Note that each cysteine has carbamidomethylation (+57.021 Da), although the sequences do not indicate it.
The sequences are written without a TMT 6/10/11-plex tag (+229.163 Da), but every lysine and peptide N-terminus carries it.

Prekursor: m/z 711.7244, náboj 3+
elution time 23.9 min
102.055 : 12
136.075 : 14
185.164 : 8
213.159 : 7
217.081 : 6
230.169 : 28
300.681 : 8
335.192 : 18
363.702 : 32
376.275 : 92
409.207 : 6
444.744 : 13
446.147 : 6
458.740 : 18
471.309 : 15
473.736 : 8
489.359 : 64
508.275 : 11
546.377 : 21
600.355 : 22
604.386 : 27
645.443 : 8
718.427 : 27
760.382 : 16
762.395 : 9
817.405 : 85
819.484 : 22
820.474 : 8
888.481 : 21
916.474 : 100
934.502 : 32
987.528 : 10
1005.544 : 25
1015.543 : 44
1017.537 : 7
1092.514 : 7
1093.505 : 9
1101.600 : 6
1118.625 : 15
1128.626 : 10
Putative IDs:
1. AGLECGVVLADTNDIK	0.99
Chemical formula: C86[13C]8H159N21[15N]2O30S | Calculated mass: 2132.1553 Da | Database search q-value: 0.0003 | Source protein: Translation initiation factor IF-2 (infB, A0A5P6NE45) | Protein's organism: Qipengyuania flava | Order not shown by the fragments: A1-L3, D11-T12
Ion assignments: 376.28 [y1] | 489.36 [y2] | 604.39 [y3] | 718.43 [y4] | 934.50 [y6] | 1005.54 [y7] | 1118.63 [y8] | 471.31 [b3] | 600.36 [b4] | 760.38 [b5] | 817.41 [b6] | 916.47 [b7] | 1015.54 [b8] | 1128.63 [b9] | 987.53 [y7-H2O] | 1101.60 [y8-NH3] | 888.48 [a7] | 185.16 [internal VL-CO] | 213.16 [internal VL] | 217.08 [internal DT] | 446.15 [internal DTND] | 102.06 [imm. E] | 230.17 [whole tag]

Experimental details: Derived from Qipengyuania flava. Conditions of this sample: strain: 21-3; genome: CP032228; material: cells; genotype: wild type; medium: 2216E marine broth in artificial seawater. The proteins were cleaved with trypsin. Fragmentation: HCD; instrument: Q Exactive Plus.